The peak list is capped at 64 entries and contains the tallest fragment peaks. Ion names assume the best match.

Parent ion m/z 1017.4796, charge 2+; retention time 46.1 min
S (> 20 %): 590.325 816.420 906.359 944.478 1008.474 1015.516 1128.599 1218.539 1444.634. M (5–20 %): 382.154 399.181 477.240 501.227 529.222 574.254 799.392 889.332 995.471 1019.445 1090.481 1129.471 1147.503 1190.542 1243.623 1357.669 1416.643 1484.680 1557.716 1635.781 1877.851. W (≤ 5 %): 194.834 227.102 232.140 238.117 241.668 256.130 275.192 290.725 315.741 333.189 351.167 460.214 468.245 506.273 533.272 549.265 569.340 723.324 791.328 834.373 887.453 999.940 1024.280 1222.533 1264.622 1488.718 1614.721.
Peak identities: internal-PE 227.10; y2 232.14; y3 333.19; b3-NH3 382.15; b3 399.18; y5-NH3 460.21; y5 477.24; b4-NH3 529.22; b10²⁺ 574.25; y6 590.33; b6 791.33; y8-NH3 799.39; y8 816.42; y9 887.45; b7-NH3 889.33; b7 906.36; y10 944.48; parent-H2O²⁺ 1008.47; y11 1015.52; b8 1019.45; b9 1090.48; y12 1128.60; b10 1147.50; a11 1190.54; b11 1218.54; y13 1243.62; y14 1357.67; a13 1416.64; b13 1444.63; y15 1488.72; b14 1557.72; y16 1635.78
Top candidate: C(+39.99)VRFMNDIAGAPELGSTGR - 70%; else anything else - 30%

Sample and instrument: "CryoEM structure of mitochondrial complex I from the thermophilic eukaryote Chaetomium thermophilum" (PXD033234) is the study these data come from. Taxon: Thermochaetoides thermophila. Conditions of this sample: material: purified mitochondrial complex I. Digestion protease: trypsin. Instrument used: Orbitrap Fusion Lumos. Fragmentation used: HCD.